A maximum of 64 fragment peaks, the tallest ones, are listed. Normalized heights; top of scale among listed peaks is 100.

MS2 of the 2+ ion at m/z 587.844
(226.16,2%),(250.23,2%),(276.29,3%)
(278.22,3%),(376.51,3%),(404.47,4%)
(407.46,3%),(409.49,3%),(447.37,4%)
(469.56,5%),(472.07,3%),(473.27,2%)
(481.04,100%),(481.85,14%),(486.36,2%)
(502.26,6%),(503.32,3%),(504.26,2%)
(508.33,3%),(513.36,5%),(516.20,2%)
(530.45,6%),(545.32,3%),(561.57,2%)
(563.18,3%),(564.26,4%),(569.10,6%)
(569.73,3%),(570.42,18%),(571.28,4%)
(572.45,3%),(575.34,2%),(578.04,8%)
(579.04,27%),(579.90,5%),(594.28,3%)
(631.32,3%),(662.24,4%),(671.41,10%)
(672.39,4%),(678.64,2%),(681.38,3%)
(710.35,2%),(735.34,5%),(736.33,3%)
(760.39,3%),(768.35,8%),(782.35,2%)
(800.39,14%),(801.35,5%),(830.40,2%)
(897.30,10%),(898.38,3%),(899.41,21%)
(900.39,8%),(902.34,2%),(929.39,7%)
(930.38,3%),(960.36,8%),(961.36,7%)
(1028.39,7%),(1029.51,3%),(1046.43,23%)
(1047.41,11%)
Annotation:
513.36,y5
671.41,y7 +SA
800.39,y8 +E
899.41,y9 +V
1046.43,y10 +F
662.24,b6
830.40,b8 +PA
929.39,b9 +V
782.35,y8-H2O
579.04,p-H2O++
672.39,y7 isotope
801.35,y8 isotope
900.39,y9 isotope
930.38,b9 isotope
1047.41,y10 isotope
Candidate sequences:
1. KFVESAPAVVK, 0.99
Mods: none | Molecular formula: C55H91N13O15 | Calculated mass: 1173.6758 Da | Matched intensity: 32% | From protein: 39S ribosomal protein L12, mitochondrial (BEMITA_LOCUS8063, A0A9P0AET8) | Position in protein: 141-151 | Protein's organism: Bemisia tabaci | Measured neutral mass: 1173.673 Da

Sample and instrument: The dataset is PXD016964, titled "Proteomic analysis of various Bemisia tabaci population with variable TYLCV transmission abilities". Organism of origin: Bemisia tabaci. Experimental condition: material: whole adult insects; medium: cotton seedlings. Protease used: trypsin. Spectra from LTQ Orbitrap Velos. The fragment scans are low resolution (about ±0.5 m/z).